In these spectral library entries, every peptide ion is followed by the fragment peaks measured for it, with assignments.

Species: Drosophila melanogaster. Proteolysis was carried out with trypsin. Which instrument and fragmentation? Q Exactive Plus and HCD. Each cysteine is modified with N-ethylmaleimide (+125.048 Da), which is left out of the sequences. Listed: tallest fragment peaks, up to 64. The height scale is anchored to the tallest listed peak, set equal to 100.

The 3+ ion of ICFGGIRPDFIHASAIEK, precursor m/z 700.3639
147.1130 9 y1
157.1339 8
173.1287 12
175.1192 11
183.1497 6
201.0694 9
201.1236 7
211.1444 5
215.1395 5
219.0804 5
249.1600 22
258.1451 8 y2-H2O
269.1318 9
276.1680 10
277.1552 6
314.1535 35 a2
325.1219 7
342.1487 31 b2
347.1388 8
378.2066 12 y7²⁺
389.2400 6 y3
433.6955 8
460.2778 5 y4
468.2931 8
504.2768 5
520.2510 4
532.2927 18
547.3096 10 y5
595.7861 6
618.3459 16 y6
645.3773 6
649.8392 5
662.6686 18 y17³⁺
676.3481 11
685.3582 6
685.8592 7
723.4224 5
728.4489 6
741.3696 5 b12²⁺
741.8966 6
743.3834 5
755.4094 10 y7
774.9054 7
777.4339 4 y14²⁺
777.9254 5
780.4268 9
790.3759 5
792.4450 13
799.3879 5
805.9374 38 y15²⁺
820.4139 5 b14²⁺
846.9167 6 b15-H2O²⁺
855.9243 11 b15²⁺
879.4709 100 y16²⁺
893.5172 5
920.4470 9
931.4867 4
993.4996 66 y17²⁺
1003.5422 5
1035.5669 5
1084.5240 4 b9
1123.5665 22
1231.5909 8 b10
1344.6802 7 b11
Estimated probability: 0.99

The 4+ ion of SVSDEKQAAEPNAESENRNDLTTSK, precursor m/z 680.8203
187.1078 27 b2
201.0871 3 internal AE
212.1030 5 internal PN
216.1349 3 y2-H2O
219.1496 4
234.1448 6 y2
239.0950 2
240.1349 3 internal EK-H2O
247.1449 2
258.1453 2 internal EK
274.1398 3 b3
323.1348 3
332.1092 3 internal SDE
335.1934 4 y3
399.2367 3 internal KQAA
412.1836 2 internal AEPN
423.2045 2 b8²⁺
436.2407 4 y4
460.2049 3 internal SDEK
518.2118 2 b5
524.7758 3 y9²⁺
528.2786 7
549.3254 7 y5
553.2656 2
553.5932 7
553.9271 9
559.2678 54 y15³⁺
570.2551 2
588.2624 6
632.8107 11 y11²⁺
659.2977 6
662.3483 2
663.3311 3
697.3323 9 y12²⁺
730.3359 5
732.8496 16 y13²⁺
735.0257 5 y20³⁺
772.0397 3
772.3676 7
774.3627 3 b7
778.0436 6 y21³⁺
781.3626 3 y14-NH3²⁺
789.8711 16 y14²⁺
795.3598 2
816.3798 8 y22³⁺
828.3845 2
829.3970 4 y15-H2O²⁺
829.8904 8 y15-NH3²⁺
838.3976 100 y15²⁺
839.7197 20
841.3755 3
842.3629 2
845.3923 80 b8
859.3790 17
893.9126 5 y16-H2O²⁺
902.9191 15 y16²⁺
916.4374 9 b9
938.4372 17 y17²⁺
973.9554 17 y18²⁺
1027.4730 4 b10-H2O
1028.9863 4 y19-H2O²⁺
1029.4753 9 y19-NH3²⁺
1037.9860 12 y19²⁺
1045.4791 17 b10
Estimated probability: 0.99

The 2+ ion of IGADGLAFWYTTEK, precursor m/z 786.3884
110.0717 25
120.0812 67 imm(F)
129.0663 16 internal GA
129.1025 44 y1-H2O
130.0865 14 y1-NH3
136.0758 35 imm(Y)
143.1180 13 a2
147.1130 26 y1
159.0916 13 imm(W)
169.1337 10
171.1130 57 b2
175.1192 28
183.1129 10
183.1493 13
197.1286 15
199.1810 11
200.1395 10
201.1234 12
224.1030 14
227.1757 10
228.1346 14
229.1186 12
240.0983 16
242.1137 37
242.1501 28 b3
244.0931 16 internal GAD
249.1601 14
258.1450 9 y2-H2O
267.1495 10
277.1551 19
286.1396 13 internal DGL
311.1719 11
312.1553 10
357.1770 41 b4
377.2031 20 y3
386.2042 22 a5
390.2392 9
396.1882 10 b5-H2O
414.1990 30 b5
458.3090 9
478.2513 24 y4
485.2363 17
499.2888 17
631.3530 12
641.3146 38 y5
753.4344 16
753.9348 21
780.6638 11
780.9196 12
781.1727 13
827.3942 42 y6
923.4943 10
950.4937 9
957.0364 14
974.4632 69 y7
1042.5811 12
1045.4990 100 y8
1135.1212 9
1158.5808 16 y9
1215.6049 27 y10
1229.6569 15
1330.6317 26 y11
1401.6747 10 y12
1458.6929 26 y13
Estimated probability: 0.99